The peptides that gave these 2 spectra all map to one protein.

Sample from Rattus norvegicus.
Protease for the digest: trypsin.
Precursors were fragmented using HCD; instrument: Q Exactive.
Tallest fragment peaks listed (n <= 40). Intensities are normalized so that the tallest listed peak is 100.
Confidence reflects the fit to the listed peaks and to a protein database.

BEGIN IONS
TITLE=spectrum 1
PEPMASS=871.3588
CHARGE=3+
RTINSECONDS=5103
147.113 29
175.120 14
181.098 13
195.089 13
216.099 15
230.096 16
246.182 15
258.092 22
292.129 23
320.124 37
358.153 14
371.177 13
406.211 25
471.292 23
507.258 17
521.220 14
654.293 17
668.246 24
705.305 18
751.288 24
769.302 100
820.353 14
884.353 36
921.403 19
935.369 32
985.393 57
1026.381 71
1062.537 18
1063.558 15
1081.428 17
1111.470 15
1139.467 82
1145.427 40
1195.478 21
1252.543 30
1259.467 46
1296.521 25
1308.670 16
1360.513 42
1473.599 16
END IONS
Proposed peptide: HGYYM(ox)TPC(cam)ILTNC(cam)TDDM(ox)TC(cam)VK 0.99
Assignments: 147.113 = y1, 246.182 = y2, 406.211 = y3, 507.258 = y4, 654.293 = y5, 884.353 = y7, 985.393 = y8, 1145.427 = y9, 1259.467 = y10, 1360.513 = y11, 1473.599 = y12, 195.089 = b2, 358.153 = b3, 521.220 = b4, 668.246 = b5, 769.302 = b6, 1026.381 = b8, 1139.467 = b9, 1252.543 = b10, 820.353 = y7-CH4SO, 921.403 = y8-CH4SO, 1081.428 = y9-CH4SO, 1195.478 = y10-CH4SO, 1296.521 = y11-CH4SO, 751.288 = b6-H2O, 1111.470 = a9, 216.099 = TN internal, 230.096 = PC(cam)-CO internal, 258.092 = PC(cam) internal, 371.177 = PC(cam)I internal

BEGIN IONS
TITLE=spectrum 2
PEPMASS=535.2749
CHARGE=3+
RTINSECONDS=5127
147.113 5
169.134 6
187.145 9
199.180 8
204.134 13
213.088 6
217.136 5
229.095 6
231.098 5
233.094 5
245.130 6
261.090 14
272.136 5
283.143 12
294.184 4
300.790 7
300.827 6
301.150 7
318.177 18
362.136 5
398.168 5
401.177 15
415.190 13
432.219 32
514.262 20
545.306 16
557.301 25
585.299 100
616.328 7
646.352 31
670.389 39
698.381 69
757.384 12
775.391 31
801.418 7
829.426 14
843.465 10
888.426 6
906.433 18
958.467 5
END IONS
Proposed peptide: RDEIAIMETINNGK 0.99
Assignments: 147.113 = y1, 204.134 = y2, 318.177 = y3, 432.219 = y4, 545.306 = y5, 646.352 = y6, 775.391 = y7, 906.433 = y8, 272.136 = b2, 401.177 = b3, 514.262 = b4, 585.299 = b5, 698.381 = b6, 829.426 = b7, 958.467 = b8, 301.150 = y3-NH3, 415.190 = y4-NH3, 757.384 = y7-H2O, 888.426 = y8-H2O, 557.301 = a5, 670.389 = a6, 213.088 = ET-H2O internal, 217.136 = IM-CO internal, 229.095 = NN internal, 231.098 = ET internal, 233.094 = ME-CO internal, 245.130 = IM internal, 261.090 = ME internal, 362.136 = MET internal

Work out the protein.
4-trimethylaminobutyraldehyde dehydrogenase (Aldh9a1, Q9JLJ3).

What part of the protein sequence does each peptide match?
RDEIAIMETINNGK (88-101), HGYYMTPCILTNCTDDMTCVK (369-389).

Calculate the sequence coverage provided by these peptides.
7% (35 of 494 residues).